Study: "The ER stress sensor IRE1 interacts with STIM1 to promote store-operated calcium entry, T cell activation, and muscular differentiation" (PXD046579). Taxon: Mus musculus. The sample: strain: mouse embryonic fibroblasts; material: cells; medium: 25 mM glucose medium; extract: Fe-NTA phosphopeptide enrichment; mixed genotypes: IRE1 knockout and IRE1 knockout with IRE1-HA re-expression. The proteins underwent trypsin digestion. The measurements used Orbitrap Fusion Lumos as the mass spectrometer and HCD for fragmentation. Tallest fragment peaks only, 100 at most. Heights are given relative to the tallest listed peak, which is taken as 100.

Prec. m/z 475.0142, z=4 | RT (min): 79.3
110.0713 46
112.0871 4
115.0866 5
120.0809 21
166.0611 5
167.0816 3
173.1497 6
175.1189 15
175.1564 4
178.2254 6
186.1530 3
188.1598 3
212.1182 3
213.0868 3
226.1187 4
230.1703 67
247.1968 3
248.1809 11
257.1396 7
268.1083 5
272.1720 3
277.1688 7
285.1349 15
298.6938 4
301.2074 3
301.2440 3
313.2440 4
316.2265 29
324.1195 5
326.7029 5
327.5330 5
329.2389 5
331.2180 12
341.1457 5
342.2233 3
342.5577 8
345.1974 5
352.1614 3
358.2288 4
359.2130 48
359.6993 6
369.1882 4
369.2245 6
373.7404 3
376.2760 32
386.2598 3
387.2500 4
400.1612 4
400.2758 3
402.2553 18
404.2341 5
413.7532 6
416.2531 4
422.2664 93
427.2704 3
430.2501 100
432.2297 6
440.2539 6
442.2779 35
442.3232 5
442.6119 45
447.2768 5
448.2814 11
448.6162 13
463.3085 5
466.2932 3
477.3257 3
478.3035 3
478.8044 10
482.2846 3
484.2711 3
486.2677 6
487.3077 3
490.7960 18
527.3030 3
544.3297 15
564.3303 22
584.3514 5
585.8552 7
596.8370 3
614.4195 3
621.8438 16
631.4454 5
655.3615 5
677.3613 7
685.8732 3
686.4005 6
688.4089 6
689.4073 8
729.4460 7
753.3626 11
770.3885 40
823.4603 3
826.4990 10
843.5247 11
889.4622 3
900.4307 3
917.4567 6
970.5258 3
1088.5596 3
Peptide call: [TMT6plex]-EAPQDFHPDRVK[TMT6plex] 0.99
Modified residues: a TMT 6/10/11-plex tag on the N-terminus and a TMT 6/10/11-plex tag on K12
Theoretical neutral mass: 1896.0259 Da
Intensity explained: 64%
Bond coverage: 10 of 11
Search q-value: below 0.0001
Protein: Filamin-A (Flna, Q8BTM8)
Location: 665-676
Observed mass: 1896.028 Da
Labelled peaks: imm. H 110.07; imm. R-NH3 112.09; imm. F 120.08; PD internal 213.09; PQ internal 226.12; intact tag 230.17; FH-CO internal 257.14; FH internal 285.13; y3++ 316.23; y6+++ 327.53; a1 331.22; PQD internal 341.15; b1 359.21; PDR internal 369.19; y4++ 373.74; y1 376.28; DFH internal 400.16; a2 402.26; y5-NH3++ 413.75; y5++ 422.27; b2 430.25; y6-NH3++ 482.28; y6++ 490.80; b3 527.30; y7++ 564.33; y3-NH3 614.42; y8++ 621.84; y3 631.45; b4 655.36; y9-NH3++ 677.36; y9++ 685.87; y4-NH3 729.45; b5-NH3 753.36; b5 770.39; y5-NH3 826.50; y5 843.52; a6 889.46; b6-NH3 900.43; b6 917.46